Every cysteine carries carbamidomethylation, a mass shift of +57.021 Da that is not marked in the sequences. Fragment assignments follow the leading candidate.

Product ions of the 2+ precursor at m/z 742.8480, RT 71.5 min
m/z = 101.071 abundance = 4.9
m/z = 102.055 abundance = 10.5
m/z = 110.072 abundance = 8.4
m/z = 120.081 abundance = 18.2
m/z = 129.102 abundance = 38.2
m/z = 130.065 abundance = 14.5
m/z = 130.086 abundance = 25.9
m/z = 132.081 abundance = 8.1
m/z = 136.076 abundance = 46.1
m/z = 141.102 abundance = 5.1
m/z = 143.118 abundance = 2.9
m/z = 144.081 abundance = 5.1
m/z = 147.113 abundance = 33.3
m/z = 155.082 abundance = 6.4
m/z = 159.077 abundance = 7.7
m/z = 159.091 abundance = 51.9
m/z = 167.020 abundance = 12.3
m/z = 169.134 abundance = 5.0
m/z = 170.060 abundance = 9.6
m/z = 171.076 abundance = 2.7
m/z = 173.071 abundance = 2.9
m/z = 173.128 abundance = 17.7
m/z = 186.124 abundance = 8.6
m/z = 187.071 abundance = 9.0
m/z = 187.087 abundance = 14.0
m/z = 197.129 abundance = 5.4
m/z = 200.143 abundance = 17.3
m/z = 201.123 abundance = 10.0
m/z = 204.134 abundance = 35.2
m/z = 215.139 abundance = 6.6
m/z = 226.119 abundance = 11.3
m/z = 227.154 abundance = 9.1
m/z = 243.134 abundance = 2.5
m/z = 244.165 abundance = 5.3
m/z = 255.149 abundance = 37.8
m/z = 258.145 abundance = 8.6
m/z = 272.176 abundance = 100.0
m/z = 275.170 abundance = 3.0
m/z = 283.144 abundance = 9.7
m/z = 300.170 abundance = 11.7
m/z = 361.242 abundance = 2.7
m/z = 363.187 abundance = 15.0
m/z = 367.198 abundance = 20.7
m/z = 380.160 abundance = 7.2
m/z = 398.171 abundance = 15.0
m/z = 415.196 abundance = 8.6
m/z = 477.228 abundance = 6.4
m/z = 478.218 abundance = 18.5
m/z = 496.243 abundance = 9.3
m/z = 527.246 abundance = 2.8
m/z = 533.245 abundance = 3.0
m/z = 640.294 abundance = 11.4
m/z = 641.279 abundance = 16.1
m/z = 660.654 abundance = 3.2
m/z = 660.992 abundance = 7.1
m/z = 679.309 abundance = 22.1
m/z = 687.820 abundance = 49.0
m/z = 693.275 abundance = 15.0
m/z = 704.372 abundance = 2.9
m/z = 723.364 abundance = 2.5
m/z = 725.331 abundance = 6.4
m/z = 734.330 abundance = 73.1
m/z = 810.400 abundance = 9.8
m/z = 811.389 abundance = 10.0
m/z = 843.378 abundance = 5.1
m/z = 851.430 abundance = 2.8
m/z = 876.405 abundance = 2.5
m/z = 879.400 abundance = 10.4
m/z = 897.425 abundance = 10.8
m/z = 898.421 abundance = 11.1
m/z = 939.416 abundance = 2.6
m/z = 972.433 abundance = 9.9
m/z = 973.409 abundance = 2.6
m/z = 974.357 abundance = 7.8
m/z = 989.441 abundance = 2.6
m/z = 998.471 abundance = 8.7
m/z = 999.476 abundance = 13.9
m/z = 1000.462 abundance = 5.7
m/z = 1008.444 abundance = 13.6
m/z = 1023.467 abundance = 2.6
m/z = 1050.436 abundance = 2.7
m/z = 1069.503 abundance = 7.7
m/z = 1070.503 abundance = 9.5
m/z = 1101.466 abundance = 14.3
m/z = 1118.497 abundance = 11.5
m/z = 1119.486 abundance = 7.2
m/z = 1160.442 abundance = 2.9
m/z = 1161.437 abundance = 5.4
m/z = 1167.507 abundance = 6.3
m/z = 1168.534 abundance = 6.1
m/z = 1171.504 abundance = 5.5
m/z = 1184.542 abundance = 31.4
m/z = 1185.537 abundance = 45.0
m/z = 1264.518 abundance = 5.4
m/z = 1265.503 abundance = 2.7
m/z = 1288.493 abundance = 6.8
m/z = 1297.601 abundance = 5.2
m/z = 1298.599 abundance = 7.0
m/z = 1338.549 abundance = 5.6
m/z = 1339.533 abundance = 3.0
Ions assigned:
- y1, 147.113
- y3, 363.187
- y4, 478.218
- y5, 641.279
- y7, 811.389
- y8, 898.421
- y9, 999.476
- y10, 1070.503
- y11, 1185.537
- y12, 1298.599
- b2, 300.170
- b3, 415.196
- y1-18, 129.102
- y1-17, 130.086
- y2-18, 258.145
- y10-17^2+, 527.246
- y11-18, 1167.507
- a2, 272.176
- parent-17^2+, 734.330
- int DA-28, 159.077
- int DA, 187.071
- E immonium, 102.055
- Y immonium, 136.076
- W immonium, 159.091
Candidates: {"WIDATSGIYN[Deamidated]SEK": "99%"}
Modifications: deamidation on N10
Elemental formula: C66H97N15O24
Theoretical neutral mass: 1483.6831 Da
Precursor mass error: -1.1 ppm
Cleavages seen: 10 of 12
Protein: LIM domain only protein 7 (LMO7, Q8WWI1)
Taxon: Homo sapiens

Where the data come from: Taxonomy: Homo sapiens. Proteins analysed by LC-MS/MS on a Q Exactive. enzyme=trypsin. Fragmentation used: HCD.